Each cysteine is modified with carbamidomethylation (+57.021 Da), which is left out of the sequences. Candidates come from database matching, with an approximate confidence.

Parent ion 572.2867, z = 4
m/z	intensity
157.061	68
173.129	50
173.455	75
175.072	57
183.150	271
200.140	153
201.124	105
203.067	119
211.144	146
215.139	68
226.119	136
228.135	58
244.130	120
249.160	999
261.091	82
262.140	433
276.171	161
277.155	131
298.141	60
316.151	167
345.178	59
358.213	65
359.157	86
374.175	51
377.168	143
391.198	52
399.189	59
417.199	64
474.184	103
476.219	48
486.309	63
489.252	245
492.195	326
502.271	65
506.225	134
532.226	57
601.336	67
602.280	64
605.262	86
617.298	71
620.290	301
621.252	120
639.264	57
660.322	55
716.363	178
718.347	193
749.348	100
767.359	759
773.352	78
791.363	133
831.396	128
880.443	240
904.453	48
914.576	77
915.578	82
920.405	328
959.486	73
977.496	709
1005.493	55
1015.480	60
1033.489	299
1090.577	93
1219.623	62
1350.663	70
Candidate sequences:
1. YLSDLTDKMELPIFKDDDK (99%)
Chemical formula: C102H160N22O35S; Precursor mass error: +1.7 ppm; Intensity explained: 75%; Bond coverage: 11 of 18; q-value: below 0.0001
Fragment annotation:
249.160	a2
767.359	y6
977.496	y8
262.140	y2
492.195	y4
620.290	y5
183.150	int LP-28
489.252	y8^2+
880.443	y7
716.363	int PIFKDD
316.151	int LSD
276.171	int FK
211.144	int LP
377.168	y3
506.225	int FKDD
277.155	b2
244.130	y2-18
203.067	int SD
201.124	int LS
474.184	y4-18
749.348	y6-18
1090.577	y9
359.157	y3-18
261.091	int ME
959.486	y8-18
1350.663	y11
215.139	int LT
601.336	int PIFKD
502.271	int KMEL
358.213	int PIF
417.199	int SDLT
602.280	y5-18
486.309	int PIFK
1219.623	y10
298.141	int LSD-18
345.178	int TDK
175.072	int SD-28
1005.493	y17^2+
391.198	int FKD
374.175	int MEL
173.129	int LS-28
476.219	int TDKM

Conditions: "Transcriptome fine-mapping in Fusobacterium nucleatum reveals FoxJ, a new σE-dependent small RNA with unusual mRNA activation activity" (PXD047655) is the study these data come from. The sample originates from Fusobacterium nucleatum subsp. nucleatum ATCC 23726. Conditions of this sample: strain: ATCC 23726; material: cells; genome: NZ_CP028109.1. Digested with trypsin. The spectra come from Orbitrap Fusion, and fragmentation was by HCD.